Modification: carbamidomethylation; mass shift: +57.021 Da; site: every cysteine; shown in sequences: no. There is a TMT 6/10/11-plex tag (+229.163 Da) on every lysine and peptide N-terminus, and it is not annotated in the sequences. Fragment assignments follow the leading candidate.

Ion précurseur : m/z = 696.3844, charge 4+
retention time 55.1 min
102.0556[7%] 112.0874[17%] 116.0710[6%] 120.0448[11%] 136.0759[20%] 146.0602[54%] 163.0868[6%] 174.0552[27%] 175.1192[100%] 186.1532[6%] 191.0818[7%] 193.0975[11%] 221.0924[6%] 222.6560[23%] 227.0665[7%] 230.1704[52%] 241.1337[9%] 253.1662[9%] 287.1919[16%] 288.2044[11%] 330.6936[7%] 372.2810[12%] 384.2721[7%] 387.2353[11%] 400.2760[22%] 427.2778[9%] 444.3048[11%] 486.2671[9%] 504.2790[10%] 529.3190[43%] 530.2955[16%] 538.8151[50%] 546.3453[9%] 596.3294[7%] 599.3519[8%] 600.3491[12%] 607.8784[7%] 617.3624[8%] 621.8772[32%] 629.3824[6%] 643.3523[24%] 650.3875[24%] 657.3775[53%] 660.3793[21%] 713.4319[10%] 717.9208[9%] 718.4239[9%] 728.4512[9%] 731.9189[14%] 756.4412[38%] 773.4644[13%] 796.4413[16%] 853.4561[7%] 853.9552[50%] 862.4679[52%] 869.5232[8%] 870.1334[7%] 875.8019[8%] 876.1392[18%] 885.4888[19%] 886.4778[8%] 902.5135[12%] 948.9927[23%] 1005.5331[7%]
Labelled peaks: [(175.1192, "y1"), (444.3048, "y3"), (222.6560, "y3++"), (660.3793, "y5"), (330.6936, "y5++"), (773.4644, "y6"), (387.2353, "y6++"), (538.8151, "y8++"), (596.3294, "y9++"), (287.1919, "b1"), (400.2760, "b2"), (529.3190, "b3"), (657.3775, "b4"), (756.4412, "b5"), (885.4888, "b6"), (621.8772, "b7++"), (650.3875, "b8++"), (731.9189, "b9++"), (796.4413, "b10++"), (853.9552, "b11++"), (948.9927, "b12++"), (1005.5331, "b13++"), (870.1334, "b18+++"), (427.2778, "y3-NH3"), (643.3523, "y5-NH3"), (869.5232, "y7-NH3"), (372.2810, "a2"), (629.3824, "a4"), (728.4512, "a5"), (193.0975, "int GY-CO"), (221.0924, "int GY"), (486.2671, "int SEIR"), (504.2790, "int W(kyn)LLS"), (102.0556, "Imm-E"), (112.0874, "Imm-R-NH3"), (136.0759, "Imm-Y"), (230.1704, "intact tag")]
Top candidate: GLEQVEKGYEDW(kyn)LLSEIRR
Match confidence: strong
Chemical formula: C118[13C]8H202N30[15N]2O38
Calculated monoisotopic mass: 2781.5067 Da
Intensity explained: 69%
Bonds covered: 16 of 18
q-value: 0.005
Precursor neutral mass: 2781.508 Da
Residues the ladder does not order: S15-E16, I17-R18

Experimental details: The sample was sourced from Mus musculus. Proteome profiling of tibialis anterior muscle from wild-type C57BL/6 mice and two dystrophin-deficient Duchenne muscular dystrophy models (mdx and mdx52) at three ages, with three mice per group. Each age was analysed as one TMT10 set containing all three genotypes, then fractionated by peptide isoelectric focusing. Recorded for this sample: strain: C57BL/6 background; material: tibialis anterior muscle; health: mixed: healthy and Duchenne muscular dystrophy models; time: 16 weeks of age; multiplexed genotypes: wild type, mdx, mdx52 (3 mice each); fraction: IEF fraction 56. Proteins were proteolysed with trypsin. Precursors were fragmented using HCD; instrument: Q Exactive.